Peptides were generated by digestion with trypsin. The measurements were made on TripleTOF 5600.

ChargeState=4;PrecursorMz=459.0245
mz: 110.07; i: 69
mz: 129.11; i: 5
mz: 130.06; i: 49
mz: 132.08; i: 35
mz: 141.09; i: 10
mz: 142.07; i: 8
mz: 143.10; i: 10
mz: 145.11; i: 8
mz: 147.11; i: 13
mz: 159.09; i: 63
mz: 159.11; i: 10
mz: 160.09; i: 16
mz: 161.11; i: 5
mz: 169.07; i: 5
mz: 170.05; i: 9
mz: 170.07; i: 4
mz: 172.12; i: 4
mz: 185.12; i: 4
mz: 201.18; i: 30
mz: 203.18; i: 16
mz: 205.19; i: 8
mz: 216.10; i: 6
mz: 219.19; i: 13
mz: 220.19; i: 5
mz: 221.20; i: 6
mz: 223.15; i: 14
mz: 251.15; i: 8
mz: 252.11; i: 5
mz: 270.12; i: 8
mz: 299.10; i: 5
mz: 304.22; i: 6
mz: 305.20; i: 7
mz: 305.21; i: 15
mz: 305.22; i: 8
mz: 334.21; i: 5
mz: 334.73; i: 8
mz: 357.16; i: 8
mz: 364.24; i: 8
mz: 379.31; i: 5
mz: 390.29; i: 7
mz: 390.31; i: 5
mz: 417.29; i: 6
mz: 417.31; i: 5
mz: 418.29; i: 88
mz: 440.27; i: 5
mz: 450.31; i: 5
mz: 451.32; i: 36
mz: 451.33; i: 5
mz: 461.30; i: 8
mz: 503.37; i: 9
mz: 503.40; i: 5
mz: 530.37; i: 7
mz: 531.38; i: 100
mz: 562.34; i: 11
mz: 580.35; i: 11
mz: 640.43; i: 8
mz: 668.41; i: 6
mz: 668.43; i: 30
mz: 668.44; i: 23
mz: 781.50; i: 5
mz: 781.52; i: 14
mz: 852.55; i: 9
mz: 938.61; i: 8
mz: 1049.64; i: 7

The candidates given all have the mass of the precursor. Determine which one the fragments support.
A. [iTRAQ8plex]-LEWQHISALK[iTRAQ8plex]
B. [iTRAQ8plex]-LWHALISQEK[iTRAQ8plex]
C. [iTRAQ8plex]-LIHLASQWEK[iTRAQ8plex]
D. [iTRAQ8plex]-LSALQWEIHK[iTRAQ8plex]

[iTRAQ8plex]-LIHLASQWEK[iTRAQ8plex], choice C. b and y ions that find a matching peak: 2 for A, 3 for B, 7 for C and 2 for D.

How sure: 0.99
Interpreted peaks: 110.07: Imm-H, 159.09: Imm-W, 390.29: a1, 418.29: b1, 451.32: y1, 461.30: b6-H2O²⁺, 503.37: a2, 531.38: b2, 562.34: y2-H2O, 580.35: y2, 640.43: a3, 668.44: b3, 781.52: b4, 852.55: b5, 1049.64: b7-H2O